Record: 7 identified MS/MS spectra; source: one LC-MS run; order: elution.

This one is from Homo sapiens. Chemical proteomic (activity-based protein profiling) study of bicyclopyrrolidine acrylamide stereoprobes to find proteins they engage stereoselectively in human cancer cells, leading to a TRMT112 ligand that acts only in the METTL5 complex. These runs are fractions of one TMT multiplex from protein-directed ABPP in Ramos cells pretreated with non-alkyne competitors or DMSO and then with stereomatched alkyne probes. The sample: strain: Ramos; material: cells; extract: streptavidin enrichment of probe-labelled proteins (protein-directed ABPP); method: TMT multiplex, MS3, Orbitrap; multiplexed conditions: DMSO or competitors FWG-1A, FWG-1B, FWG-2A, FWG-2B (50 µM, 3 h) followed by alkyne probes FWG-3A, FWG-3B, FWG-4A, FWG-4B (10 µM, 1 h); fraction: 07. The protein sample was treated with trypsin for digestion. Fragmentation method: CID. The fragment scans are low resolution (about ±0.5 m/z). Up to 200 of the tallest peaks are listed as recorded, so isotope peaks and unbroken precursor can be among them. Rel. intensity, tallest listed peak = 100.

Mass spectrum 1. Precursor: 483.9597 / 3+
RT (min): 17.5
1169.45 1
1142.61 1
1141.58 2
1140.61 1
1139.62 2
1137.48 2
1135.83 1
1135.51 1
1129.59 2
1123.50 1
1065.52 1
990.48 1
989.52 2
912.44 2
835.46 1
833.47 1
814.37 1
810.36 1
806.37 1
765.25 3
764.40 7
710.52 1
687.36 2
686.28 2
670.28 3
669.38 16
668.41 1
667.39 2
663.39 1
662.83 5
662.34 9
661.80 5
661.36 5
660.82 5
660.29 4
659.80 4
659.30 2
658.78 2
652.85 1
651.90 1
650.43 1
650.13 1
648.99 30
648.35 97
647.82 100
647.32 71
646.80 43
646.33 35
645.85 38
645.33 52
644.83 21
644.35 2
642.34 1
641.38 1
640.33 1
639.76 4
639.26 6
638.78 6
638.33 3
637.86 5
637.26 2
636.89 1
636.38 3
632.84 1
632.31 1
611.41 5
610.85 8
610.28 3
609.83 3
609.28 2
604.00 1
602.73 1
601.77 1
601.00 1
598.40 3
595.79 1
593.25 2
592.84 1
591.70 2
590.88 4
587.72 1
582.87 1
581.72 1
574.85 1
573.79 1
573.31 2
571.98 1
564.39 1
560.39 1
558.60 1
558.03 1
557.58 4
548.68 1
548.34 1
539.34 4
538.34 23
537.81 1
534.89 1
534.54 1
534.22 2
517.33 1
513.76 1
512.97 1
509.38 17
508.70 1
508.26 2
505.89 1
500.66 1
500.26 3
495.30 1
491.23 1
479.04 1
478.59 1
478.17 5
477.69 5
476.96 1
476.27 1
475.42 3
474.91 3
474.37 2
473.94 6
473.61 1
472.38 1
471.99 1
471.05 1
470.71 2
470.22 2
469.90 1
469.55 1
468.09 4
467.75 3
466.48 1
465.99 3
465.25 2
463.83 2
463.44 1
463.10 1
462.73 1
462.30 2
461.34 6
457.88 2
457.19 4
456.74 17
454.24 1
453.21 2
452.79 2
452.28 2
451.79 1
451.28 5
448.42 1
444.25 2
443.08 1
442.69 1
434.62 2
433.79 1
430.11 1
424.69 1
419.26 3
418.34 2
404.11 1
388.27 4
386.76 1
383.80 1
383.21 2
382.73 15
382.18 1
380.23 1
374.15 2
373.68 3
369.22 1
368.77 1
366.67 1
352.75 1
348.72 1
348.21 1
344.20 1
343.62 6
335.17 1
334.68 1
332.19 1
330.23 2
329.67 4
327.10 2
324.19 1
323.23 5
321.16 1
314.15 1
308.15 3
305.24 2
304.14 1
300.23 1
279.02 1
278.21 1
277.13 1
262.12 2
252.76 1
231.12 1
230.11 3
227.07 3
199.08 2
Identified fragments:
* 382.73 = y4^2
* 451.28 = y1
* 456.74 = b6^2
* 461.34 = b1
* 462.30 = b1 iso1
* 500.26 = b7^2
* 538.34 = y2
* 539.34 = y2 iso1
* 598.40 = b3-NH3
* 669.38 = b4-NH3
* 670.28 = b4-NH3 iso1
* 764.40 = y4
* 765.25 = y4 iso1
Interpretation: [TMTpro]-RPGAPESK[TMTpro]
Confidence: fairly high, 90%
Chemical formula: C51[13C]14H110N14[15N]4O18
Error: -1.6 ppm
Backbone bonds with an ion: 4 of 7

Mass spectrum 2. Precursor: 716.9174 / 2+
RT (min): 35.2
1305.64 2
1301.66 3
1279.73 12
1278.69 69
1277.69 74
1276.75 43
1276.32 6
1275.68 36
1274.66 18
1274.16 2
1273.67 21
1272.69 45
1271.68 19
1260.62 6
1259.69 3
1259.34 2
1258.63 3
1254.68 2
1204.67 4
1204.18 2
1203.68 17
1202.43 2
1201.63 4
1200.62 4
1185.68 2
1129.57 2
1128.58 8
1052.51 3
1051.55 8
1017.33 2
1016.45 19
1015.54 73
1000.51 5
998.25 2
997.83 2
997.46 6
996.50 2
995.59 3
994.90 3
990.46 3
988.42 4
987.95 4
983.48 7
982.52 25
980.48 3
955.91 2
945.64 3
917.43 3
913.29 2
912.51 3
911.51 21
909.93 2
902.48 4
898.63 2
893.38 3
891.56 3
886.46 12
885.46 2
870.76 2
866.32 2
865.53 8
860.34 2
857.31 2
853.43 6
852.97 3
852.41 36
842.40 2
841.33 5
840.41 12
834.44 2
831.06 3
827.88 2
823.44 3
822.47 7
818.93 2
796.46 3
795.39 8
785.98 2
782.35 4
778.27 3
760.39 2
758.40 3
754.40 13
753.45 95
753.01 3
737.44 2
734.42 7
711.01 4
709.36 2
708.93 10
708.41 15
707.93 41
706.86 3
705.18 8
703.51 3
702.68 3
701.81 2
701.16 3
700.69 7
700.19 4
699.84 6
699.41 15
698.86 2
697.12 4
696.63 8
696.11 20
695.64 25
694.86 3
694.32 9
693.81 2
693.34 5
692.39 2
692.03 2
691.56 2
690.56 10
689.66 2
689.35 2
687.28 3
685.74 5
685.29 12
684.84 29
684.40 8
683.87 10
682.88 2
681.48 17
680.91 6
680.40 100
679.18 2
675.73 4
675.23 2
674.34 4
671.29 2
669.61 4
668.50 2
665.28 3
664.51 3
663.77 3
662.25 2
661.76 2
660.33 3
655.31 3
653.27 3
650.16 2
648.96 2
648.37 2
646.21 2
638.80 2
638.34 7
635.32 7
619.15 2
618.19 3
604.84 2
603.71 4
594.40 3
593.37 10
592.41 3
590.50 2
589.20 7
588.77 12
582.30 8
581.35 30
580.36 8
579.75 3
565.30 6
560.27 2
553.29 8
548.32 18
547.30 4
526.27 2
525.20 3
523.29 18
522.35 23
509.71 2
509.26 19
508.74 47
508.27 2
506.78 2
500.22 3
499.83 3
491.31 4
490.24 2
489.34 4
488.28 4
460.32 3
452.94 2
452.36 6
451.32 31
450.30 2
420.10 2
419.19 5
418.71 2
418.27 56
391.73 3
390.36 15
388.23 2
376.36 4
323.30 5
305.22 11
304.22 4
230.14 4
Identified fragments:
* 390.36 = a1
* 418.27 = b1
* 451.32 = y1
* 452.36 = y1 iso1
* 508.74 = y7^2
* 522.35 = y2
* 581.35 = b2
* 582.30 = b2 iso1
* 593.37 = y3
* 594.40 = y3 iso1
* 638.34 = b3
* 680.40 = y4
* 707.93 = parent-H2O^2
* 753.45 = b4
* 754.40 = b4 iso1
* 795.39 = y5
* 796.46 = y5 iso1
* 822.47 = b5-H2O
* 823.44 = b5-H2O iso1
* 834.44 = y6-H2O
* 840.41 = b5
* 841.33 = b5 iso1
* 852.41 = y6
* 911.51 = b6
* 912.51 = b6 iso1
* 982.52 = b7
* 983.48 = b7 iso1
* 1015.54 = y7
* 1016.45 = y7 iso1
Interpretation: [TMTpro]-LYGDSAAK[TMTpro]
Confidence: high, 99%
Chemical formula: C52[13C]14H107N11[15N]4O19
Error: -1.1 ppm
Backbone bonds with an ion: 7 of 7

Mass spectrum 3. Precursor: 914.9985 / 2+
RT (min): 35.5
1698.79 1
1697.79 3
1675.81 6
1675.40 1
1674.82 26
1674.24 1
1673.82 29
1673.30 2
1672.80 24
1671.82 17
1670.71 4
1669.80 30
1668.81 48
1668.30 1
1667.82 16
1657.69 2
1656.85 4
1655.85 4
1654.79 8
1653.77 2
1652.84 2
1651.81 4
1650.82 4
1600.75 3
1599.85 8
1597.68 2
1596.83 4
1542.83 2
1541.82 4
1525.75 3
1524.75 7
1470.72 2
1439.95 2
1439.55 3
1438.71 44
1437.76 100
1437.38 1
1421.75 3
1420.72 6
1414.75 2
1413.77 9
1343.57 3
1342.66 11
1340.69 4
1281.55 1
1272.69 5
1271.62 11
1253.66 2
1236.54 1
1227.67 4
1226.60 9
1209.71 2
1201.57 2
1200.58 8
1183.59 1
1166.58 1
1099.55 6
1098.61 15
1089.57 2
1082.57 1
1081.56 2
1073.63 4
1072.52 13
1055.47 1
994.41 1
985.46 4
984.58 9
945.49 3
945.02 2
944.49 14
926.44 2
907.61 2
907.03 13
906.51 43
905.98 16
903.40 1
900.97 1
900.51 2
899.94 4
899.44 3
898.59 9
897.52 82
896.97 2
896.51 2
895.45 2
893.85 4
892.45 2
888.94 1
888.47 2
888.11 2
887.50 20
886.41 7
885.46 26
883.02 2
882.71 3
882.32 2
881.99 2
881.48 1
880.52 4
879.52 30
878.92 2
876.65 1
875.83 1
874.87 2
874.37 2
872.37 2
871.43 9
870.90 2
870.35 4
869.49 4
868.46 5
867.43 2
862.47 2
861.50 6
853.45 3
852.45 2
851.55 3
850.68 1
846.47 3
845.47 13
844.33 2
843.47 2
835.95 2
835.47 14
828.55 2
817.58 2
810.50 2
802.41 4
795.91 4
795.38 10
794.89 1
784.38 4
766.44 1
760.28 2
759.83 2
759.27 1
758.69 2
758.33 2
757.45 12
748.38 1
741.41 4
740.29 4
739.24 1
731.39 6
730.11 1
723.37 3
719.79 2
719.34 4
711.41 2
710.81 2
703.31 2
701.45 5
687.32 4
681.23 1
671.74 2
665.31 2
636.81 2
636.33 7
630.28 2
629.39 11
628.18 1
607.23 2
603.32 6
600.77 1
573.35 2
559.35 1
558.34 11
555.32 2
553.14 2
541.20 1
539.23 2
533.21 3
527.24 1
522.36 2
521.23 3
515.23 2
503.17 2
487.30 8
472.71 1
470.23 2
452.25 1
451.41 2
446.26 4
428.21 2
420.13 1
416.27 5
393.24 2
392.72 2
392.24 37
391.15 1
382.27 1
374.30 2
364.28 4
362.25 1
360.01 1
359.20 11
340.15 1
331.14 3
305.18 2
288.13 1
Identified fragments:
* 359.20 = y3
* 360.01 = y3 iso1
* 364.28 = a1
* 392.24 = b1
* 416.27 = y4
* 487.30 = y5
* 558.34 = y6
* 559.35 = y6 iso1
* 603.32 = b3
* 629.39 = y7
* 630.28 = y7 iso1
* 703.31 = a4
* 719.34 = y14^2
* 731.39 = b4
* 757.45 = y8
* 758.33 = y8 iso1
* 845.47 = b5
* 846.47 = b5 iso1
* 867.43 = y9-H2O
* 868.46 = y9-NH3
* 869.49 = y9-NH3 iso1
* 885.46 = y9
* 886.41 = y9 iso1
* 905.98 = parent-H2O^2
* 944.49 = b6
* 984.58 = y10
* 985.46 = y10 iso1
* 1072.52 = b7
* 1073.63 = b7 iso1
* 1081.56 = y11-NH3
* 1082.57 = y11-NH3 iso1
* 1098.61 = y11
* 1099.55 = y11 iso1
* 1200.58 = b8
* 1201.57 = b8 iso1
* 1226.60 = y12
* 1227.67 = y12 iso1
* 1253.66 = b9-H2O
* 1271.62 = b9
* 1272.69 = b9 iso1
* 1340.69 = y13
* 1342.66 = b10
* 1343.57 = b10 iso1
* 1413.77 = b11
* 1414.75 = b11 iso1
* 1420.72 = y14-NH3
* 1421.75 = y14-NH3 iso1
* 1437.76 = y14
* 1438.71 = y14 iso1
* 1470.72 = b12
* 1524.75 = b13-NH3
* 1525.75 = b13-NH3 iso1
* 1541.82 = b13
* 1542.83 = b13 iso1
* 1654.79 = b14
* 1655.85 = b14 iso1
Interpretation: [TMTpro]-SPNQNVQQAAAGALR
Confidence: high, 99%
Chemical formula: C70[13C]7H130N24[15N]2O25
Error: -2.8 ppm
Backbone bonds with an ion: 14 of 14

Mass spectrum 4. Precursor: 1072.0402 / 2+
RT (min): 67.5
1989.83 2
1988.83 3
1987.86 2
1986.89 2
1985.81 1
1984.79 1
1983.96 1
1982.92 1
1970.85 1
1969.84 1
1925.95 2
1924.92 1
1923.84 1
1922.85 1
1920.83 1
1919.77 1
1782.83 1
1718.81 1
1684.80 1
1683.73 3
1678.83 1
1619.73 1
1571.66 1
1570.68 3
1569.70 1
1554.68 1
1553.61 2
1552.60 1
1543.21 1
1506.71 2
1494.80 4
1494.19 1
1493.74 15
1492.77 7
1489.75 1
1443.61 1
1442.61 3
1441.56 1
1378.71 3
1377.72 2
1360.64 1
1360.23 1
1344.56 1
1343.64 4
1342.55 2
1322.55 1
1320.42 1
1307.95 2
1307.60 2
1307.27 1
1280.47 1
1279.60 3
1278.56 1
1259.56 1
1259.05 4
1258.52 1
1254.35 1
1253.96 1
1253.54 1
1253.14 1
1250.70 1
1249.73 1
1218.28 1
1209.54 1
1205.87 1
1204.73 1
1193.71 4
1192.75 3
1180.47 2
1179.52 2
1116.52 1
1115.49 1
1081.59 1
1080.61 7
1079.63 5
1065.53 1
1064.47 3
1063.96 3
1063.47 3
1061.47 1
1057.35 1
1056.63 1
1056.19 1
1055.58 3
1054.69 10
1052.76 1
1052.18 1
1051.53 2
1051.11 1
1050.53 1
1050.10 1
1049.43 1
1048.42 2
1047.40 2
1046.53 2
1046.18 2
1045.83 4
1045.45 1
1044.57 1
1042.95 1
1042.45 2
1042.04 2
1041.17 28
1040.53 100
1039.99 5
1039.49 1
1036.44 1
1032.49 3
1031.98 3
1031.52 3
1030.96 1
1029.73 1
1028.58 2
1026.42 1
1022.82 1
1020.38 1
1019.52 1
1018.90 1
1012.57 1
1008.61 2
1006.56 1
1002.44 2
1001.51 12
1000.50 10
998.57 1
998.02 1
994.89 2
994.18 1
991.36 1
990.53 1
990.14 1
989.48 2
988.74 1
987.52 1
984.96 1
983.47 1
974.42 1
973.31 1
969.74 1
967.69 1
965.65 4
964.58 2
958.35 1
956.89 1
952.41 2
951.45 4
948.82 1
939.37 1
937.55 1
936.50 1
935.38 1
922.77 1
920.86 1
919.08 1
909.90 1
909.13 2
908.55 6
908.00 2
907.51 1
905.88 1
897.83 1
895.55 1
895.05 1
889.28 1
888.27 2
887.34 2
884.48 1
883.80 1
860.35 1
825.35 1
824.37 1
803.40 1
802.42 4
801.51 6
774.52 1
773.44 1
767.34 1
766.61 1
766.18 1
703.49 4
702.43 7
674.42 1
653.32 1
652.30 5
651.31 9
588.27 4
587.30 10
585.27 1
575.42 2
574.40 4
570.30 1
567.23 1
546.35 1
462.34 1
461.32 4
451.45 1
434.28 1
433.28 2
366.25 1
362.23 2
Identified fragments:
* 362.23 = b1
* 461.32 = b2
* 462.34 = b2 iso1
* 574.40 = b3
* 575.42 = b3 iso1
* 651.31 = y6
* 652.30 = y6 iso1
* 702.43 = b4
* 801.51 = b5
* 951.45 = y9
* 952.41 = y9 iso1
* 964.58 = b6
* 1051.53 = a7
* 1079.63 = b7
* 1192.75 = b8
* 1342.55 = y12
* 1377.72 = b10
* 1492.77 = b11
Interpretation: [TMTpro]-GVIQVYDLGQDGQGM[Oxidation]SR
Confidence: fairly high, 90%
Chemical formula: C84[13C]7H148N24[15N]2O31S
Error: -1.9 ppm
Backbone bonds with an ion: 10 of 16

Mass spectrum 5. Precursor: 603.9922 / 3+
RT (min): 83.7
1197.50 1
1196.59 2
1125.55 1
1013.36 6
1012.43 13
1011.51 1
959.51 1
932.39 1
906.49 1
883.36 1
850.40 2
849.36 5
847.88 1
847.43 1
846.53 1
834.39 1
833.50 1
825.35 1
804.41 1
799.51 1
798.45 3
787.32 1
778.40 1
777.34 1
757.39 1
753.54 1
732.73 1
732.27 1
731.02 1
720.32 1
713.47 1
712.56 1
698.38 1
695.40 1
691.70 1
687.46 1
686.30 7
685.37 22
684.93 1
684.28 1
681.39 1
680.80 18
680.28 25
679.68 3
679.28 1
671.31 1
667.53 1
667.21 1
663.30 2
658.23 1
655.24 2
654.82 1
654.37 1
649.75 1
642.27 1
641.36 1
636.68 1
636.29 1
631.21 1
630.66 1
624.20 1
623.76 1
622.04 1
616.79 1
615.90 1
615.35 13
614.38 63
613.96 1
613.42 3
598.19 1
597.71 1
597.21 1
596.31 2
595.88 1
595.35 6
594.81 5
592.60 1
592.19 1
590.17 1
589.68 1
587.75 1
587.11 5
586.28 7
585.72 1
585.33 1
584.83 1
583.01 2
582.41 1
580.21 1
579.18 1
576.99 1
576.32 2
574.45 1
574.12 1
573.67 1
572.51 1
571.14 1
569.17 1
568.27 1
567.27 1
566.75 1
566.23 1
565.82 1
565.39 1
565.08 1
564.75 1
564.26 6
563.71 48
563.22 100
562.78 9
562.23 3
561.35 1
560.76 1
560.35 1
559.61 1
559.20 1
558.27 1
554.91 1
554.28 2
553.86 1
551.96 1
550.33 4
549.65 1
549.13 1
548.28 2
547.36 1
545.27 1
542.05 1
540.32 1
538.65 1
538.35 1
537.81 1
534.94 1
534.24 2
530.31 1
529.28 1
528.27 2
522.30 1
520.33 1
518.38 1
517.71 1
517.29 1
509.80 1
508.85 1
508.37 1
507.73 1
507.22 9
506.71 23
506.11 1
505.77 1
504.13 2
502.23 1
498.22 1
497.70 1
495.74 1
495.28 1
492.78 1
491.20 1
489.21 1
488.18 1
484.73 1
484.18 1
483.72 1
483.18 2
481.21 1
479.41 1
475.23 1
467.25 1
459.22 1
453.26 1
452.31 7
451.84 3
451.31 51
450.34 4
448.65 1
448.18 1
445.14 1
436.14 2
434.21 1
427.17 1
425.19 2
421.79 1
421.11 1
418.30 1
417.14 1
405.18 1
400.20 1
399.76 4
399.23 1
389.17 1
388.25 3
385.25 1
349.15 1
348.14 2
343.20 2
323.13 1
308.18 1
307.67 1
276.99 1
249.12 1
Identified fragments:
* 343.20 = y3^2
* 399.76 = y4^2
* 425.19 = b4^2
* 451.31 = y1
* 506.71 = b5^2
* 548.28 = b2
* 554.28 = b6-H2O^2
* 563.22 = b6^2
* 614.38 = y2
* 615.35 = y2 iso1
* 680.80 = b8^2
* 685.37 = y3
* 686.30 = y3 iso1
* 798.45 = y4
* 799.51 = y4 iso1
* 849.36 = b4
* 850.40 = b4 iso1
* 1012.43 = b5
* 1013.36 = b5 iso1
* 1196.59 = b7
* 1197.50 = b7 iso1
Interpretation: [TMTpro]-ENDWYLAYK[TMTpro]
Confidence: high, 99%
Chemical formula: C73[13C]14H126N14[15N]4O23
Error: -2.6 ppm
Backbone bonds with an ion: 6 of 8

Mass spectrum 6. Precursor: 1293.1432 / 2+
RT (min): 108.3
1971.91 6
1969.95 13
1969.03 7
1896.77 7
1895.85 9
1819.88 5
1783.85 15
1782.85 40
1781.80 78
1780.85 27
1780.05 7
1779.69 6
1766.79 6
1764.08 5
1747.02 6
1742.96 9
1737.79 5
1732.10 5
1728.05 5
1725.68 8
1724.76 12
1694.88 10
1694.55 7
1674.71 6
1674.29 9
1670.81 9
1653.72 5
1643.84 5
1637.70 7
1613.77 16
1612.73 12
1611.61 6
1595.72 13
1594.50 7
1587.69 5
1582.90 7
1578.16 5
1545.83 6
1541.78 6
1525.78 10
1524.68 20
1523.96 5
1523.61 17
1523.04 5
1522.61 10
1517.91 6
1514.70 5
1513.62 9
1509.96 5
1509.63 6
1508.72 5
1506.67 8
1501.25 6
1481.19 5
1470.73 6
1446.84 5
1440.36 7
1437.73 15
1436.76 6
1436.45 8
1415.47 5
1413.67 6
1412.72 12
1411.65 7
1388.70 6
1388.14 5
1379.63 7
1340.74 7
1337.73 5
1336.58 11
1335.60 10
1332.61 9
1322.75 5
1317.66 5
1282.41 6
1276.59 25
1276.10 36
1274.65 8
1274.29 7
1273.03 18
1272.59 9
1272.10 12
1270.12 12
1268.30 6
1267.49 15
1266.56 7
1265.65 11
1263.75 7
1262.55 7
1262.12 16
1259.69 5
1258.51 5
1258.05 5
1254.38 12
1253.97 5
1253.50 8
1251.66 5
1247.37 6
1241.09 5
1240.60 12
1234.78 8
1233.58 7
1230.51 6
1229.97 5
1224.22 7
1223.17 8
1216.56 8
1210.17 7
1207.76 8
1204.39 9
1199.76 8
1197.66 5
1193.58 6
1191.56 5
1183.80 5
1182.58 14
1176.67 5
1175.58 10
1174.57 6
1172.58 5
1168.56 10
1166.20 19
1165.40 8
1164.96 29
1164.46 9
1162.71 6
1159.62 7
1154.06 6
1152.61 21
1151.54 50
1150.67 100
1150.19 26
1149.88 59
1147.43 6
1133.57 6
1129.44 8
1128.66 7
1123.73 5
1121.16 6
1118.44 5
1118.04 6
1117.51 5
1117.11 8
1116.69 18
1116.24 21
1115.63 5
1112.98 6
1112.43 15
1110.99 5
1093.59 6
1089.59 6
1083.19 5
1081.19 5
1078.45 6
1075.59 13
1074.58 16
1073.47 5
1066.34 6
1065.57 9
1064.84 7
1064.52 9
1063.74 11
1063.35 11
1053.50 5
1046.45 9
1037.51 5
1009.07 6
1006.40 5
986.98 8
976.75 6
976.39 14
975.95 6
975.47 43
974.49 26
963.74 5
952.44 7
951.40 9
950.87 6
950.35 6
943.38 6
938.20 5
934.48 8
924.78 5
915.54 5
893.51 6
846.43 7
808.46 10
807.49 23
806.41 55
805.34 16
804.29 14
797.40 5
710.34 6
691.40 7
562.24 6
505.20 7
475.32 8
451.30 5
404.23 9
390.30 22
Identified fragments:
* 390.30 = y4
* 404.23 = b1
* 475.32 = b2
* 505.20 = y5
* 562.24 = b3
* 691.40 = b4
* 804.29 = y7
* 806.41 = b5
* 807.49 = b5 iso1
* 893.51 = b6
* 950.35 = b7
* 974.49 = y9
* 1063.35 = b8
* 1073.47 = y10
* 1150.67 = b9
* 1151.54 = b9 iso1
* 1174.57 = y11
* 1233.58 = b10-H2O
* 1251.66 = b10
* 1317.66 = y12-NH3
* 1411.65 = b11
* 1522.61 = y14
* 1781.80 = b15
* 1782.85 = b15 iso1
Interpretation: [TMTpro]-VASEDSGLSTC[Carbamidomethyl]TVGLWIDAGSR
Confidence: fairly high, 90%
Chemical formula: C103[13C]7H178N28[15N]2O39S
Error: -1.7 ppm
Backbone bonds with an ion: 16 of 21

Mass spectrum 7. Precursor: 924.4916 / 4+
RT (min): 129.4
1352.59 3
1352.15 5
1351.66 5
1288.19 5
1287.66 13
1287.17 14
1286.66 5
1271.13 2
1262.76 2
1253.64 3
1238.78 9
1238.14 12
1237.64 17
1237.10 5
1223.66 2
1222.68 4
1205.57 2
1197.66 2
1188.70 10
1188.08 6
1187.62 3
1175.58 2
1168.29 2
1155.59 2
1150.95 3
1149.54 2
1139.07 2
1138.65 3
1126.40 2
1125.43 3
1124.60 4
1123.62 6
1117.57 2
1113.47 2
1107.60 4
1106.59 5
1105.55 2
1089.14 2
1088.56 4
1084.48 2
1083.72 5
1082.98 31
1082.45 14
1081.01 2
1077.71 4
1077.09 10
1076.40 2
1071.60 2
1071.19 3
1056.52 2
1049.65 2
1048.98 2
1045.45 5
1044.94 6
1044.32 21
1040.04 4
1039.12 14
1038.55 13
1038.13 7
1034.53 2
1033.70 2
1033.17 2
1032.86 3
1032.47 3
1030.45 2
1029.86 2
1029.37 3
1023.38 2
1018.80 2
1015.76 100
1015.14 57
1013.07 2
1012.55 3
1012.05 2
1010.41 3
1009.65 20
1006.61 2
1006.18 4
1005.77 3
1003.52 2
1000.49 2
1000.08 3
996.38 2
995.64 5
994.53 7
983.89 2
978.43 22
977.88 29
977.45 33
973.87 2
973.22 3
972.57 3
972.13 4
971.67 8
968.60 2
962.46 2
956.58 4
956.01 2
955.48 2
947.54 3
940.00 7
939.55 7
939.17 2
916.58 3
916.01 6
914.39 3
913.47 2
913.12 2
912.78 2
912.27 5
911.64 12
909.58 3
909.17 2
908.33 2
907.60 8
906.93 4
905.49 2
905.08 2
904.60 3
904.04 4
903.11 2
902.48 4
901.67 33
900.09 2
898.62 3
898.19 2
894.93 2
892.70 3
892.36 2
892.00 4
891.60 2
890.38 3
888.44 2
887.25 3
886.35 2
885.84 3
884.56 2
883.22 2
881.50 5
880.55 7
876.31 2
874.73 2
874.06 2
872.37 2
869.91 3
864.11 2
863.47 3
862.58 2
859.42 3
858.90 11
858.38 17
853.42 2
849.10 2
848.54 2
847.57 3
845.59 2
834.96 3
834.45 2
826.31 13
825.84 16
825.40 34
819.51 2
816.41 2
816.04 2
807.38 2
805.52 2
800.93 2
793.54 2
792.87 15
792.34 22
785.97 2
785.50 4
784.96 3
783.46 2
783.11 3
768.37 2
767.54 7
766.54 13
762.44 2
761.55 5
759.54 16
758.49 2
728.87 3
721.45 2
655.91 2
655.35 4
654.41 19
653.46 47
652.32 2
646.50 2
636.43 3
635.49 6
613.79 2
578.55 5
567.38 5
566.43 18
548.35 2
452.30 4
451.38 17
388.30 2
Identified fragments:
* 451.38 = y1
* 452.30 = y1 iso1
* 566.43 = y2
* 567.38 = y2 iso1
* 646.50 = b3
* 653.46 = y3
* 654.41 = y3 iso1
* 761.55 = b4
* 762.44 = b4 iso1
* 766.54 = y4
* 767.54 = y4 iso1
* 792.34 = b19^3
* 825.40 = b20^3
* 858.38 = b21^3
* 880.55 = y5
* 881.50 = y5 iso1
* 947.54 = b6
* 977.45 = b24^3
* 994.53 = y6
* 995.64 = y6 iso1
* 1044.32 = b26^3
* 1082.45 = b27^3
* 1123.62 = y7
* 1124.60 = y7 iso1
* 1222.68 = y8
* 1223.66 = y8 iso1
* 1237.64 = b20^2
* 1287.17 = b21^2
Interpretation: [TMTpro]-DLIDEGHAATQLVNQLHDVVVENNLSDK[TMTpro]
Confidence: high, 99%
Chemical formula: C147[13C]14H262N40[15N]4O54
Error: -2.3 ppm
Backbone bonds with an ion: 12 of 27